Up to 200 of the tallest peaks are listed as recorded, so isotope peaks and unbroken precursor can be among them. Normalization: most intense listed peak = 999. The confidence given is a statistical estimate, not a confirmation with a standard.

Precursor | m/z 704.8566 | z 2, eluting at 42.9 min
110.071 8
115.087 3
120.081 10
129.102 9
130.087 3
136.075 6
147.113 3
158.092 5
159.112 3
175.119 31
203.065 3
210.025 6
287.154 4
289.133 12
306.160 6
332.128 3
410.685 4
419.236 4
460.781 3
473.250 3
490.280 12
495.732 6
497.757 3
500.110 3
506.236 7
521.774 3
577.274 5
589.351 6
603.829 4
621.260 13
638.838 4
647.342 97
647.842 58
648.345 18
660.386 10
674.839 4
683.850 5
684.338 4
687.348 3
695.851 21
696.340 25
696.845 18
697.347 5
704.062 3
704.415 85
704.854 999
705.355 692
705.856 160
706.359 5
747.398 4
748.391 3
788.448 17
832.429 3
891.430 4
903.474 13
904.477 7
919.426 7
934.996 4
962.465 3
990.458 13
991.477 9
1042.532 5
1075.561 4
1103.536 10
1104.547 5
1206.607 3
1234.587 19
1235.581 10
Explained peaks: y1 = 175.119, y2 = 306.160, y3 = 419.236, y4 = 490.280, y5 = 589.351, y6 = 660.386, y7 = 788.448, y8 = 903.474, y10++ = 603.829, y11++ = 647.342, b2 = 203.065, b4 = 506.236, b5 = 621.260, b7++ = 410.685, b8 = 919.426, b9 = 990.458, b9++ = 495.732, b10 = 1103.536, b11 = 1234.587, y1-NH3 = 158.092, y2-NH3 = 289.133, y4-NH3 = 473.250, y9-NH3 = 1042.532, y9-NH3++ = 521.774, y11-NH3++ = 638.838, b3-H2O = 332.128, a8 = 891.430, a9 = 962.465, precursor-H2O++ = 695.851, precursor-NH3++ = 696.340, precursor++ = 704.854, imm(F) = 120.081, y11++ M+1 = 647.842, y11++ M+2 = 648.345, precursor-NH3++ M+1 = 696.845, precursor-NH3++ M+2 = 697.347, precursor++ M+1 = 705.355, precursor++ M+2 = 705.856, precursor++ M+3 = 706.359, y8 M+1 = 904.477, b10 M+1 = 1104.547, b11 M+1 = 1235.581
Call: DSFRDQAVAIMR
Estimated probability: 99%
Not ruled out: n/a
Calculated mass: 1407.6929 Da | Precursor error: +4.1 ppm | Intensity explained: 92% | Backbone bonds with an ion: 10 of 11 | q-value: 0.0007 | Protein: Dipeptidase 1 (Dpep1, P31428) | Protein positions: 17-28 | Precursor neutral mass: 1407.699 Da | Specificity: one end was not made by the enzyme | Residues the ladder does not order: F3-R4

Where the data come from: In terms of species, the sample is from Mus musculus. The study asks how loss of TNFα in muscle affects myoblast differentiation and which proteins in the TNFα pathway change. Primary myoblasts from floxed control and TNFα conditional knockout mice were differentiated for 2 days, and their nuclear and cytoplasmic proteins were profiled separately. Proteins were subjected to digestion with trypsin. Acquisition: HCD on Orbitrap Exploris 480.